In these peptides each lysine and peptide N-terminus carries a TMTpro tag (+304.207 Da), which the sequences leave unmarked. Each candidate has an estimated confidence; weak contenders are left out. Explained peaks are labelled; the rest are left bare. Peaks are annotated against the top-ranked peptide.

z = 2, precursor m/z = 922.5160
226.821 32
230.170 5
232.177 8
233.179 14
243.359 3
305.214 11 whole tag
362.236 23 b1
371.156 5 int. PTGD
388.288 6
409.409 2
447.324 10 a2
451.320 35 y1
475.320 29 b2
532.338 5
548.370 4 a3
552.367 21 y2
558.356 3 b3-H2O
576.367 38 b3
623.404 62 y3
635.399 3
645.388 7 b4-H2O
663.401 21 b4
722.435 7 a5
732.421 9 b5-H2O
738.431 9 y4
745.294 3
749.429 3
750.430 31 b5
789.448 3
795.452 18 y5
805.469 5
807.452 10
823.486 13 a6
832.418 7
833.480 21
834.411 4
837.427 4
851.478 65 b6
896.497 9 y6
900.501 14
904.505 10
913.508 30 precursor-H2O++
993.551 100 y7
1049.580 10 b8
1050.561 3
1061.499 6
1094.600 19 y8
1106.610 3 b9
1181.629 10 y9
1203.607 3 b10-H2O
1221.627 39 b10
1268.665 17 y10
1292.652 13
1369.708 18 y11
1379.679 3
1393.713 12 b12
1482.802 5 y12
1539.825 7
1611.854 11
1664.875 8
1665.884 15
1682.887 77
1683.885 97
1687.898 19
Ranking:
- GLTSSTPTGDATK (0.99)
PTMs: only the fixed ones
Molecular formula: C66[13C]14H136N16[15N]4O28
Precursor error: -0.5 ppm
Share of listed intensity explained: 62%
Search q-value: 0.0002
Neutral mass: 1843.017 Da

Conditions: Protease used: trypsin. The data come from Orbitrap Fusion Lumos.